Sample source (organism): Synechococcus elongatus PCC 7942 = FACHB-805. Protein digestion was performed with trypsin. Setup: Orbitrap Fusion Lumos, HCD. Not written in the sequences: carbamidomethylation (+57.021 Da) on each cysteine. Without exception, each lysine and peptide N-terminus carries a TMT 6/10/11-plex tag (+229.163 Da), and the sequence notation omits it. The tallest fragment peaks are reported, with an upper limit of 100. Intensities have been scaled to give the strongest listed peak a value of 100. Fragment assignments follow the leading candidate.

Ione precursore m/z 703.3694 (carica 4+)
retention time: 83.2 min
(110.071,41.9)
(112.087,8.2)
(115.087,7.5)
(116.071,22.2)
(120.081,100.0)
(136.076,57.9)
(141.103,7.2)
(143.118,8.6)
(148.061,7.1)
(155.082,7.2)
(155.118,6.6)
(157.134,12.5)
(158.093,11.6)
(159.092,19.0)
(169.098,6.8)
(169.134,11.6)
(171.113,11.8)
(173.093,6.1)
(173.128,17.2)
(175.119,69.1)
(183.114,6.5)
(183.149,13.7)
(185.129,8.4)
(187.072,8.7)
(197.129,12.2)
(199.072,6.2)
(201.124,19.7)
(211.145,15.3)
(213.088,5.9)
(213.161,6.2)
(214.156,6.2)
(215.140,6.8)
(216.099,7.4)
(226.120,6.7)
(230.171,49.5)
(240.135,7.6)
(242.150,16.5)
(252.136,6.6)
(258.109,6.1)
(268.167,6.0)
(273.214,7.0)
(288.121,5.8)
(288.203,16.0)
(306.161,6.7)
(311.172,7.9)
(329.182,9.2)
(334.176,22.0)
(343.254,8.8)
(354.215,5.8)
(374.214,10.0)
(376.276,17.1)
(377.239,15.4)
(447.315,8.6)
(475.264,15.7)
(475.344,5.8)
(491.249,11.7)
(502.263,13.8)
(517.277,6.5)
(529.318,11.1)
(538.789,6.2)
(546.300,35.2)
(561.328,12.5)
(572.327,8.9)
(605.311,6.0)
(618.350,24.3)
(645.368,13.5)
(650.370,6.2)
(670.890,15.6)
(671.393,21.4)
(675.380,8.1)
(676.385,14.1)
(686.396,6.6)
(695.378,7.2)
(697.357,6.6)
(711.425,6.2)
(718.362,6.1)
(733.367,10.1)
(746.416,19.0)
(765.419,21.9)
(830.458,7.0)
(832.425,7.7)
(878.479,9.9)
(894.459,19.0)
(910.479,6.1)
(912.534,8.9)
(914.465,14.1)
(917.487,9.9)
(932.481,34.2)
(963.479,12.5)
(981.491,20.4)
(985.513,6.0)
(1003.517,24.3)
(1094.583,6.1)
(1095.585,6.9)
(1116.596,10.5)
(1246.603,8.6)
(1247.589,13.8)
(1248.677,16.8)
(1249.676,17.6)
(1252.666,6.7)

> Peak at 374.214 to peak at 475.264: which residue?
The peaks are 101.050 apart, matching threonine (T) with residue mass 101.048.

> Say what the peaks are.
{"175.119": "y1 +R", "374.214": "y3 +AQ", "475.264": "y4 +T", "546.300": "y5 +A", "645.368": "y6 +V", "746.416": "y7 +T", "932.481": "y9 +GE", "1003.517": "y10 +A", "502.263": "y10(2+)", "1116.596": "y11 +L", "561.328": "b3 +M(+15.99)IA", "618.350": "b4 +G", "765.419": "b5 +F", "894.459": "b6 +E", "981.491": "b7 +S", "1094.583": "b8 +L", "158.093": "y1-NH3", "914.465": "y9-H2O", "985.513": "y10-H2O", "830.458": "b6-CH4SO", "917.487": "b7-CH4SO", "963.479": "b7-H2O", "242.150": "internal IAG", "258.109": "internal AGE", "288.121": "internal GET", "311.172": "internal SLQ-H2O", "329.182": "internal SLQ", "112.087": "immonium R-NH3", "120.081": "immonium F", "230.171": "cleaved tag", "1095.585": "b8 iso1"}

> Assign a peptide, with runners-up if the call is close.
M(+15.99)IAGFESLQSGSIQLAGETVATAQR
Estimated probability: 99%